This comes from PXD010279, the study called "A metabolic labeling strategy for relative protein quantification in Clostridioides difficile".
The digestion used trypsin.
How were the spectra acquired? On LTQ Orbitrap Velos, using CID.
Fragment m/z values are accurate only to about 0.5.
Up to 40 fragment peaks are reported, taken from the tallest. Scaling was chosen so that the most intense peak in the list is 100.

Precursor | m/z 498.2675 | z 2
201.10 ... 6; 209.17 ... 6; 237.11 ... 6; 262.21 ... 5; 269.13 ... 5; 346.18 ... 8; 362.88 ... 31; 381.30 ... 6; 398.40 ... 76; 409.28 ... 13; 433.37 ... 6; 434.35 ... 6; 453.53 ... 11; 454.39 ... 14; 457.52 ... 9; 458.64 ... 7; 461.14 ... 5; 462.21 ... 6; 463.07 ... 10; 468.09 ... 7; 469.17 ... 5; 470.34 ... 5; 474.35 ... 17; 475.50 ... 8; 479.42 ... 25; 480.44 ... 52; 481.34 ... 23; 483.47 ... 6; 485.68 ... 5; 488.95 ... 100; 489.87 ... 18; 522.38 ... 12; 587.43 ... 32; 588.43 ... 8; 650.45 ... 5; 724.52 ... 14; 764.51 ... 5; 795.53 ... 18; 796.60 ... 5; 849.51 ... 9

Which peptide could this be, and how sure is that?
AEAHIQAGAK
Conf.: 0.99

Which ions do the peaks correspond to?
b2 = 201.10 | y4 = 346.18 | y7^2+ = 362.88 | a4 = 381.30 | y8^2+ = 398.40 | b4 = 409.28 | y9^2+ = 463.07 | y5 = 474.35 | parent-H2O^2+ = 488.95 | b5 = 522.38 | y6 = 587.43 | y6 M+1 = 588.43 | b6 = 650.45 | y7 = 724.52 | y8 = 795.53 | y8 M+1 = 796.60 | b9 = 849.51

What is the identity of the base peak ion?
The annotation at m/z 488.95 is parent-H2O^2+, which stands for the whole peptide after loss of water.

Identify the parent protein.
Glyceraldehyde-3-phosphate dehydrogenase (gapA, Q181T9), residues 106 to 115.

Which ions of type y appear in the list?
y4, y5, y6, y7, y8 and y9.

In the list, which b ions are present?
b2, b4, b5, b6 and b9.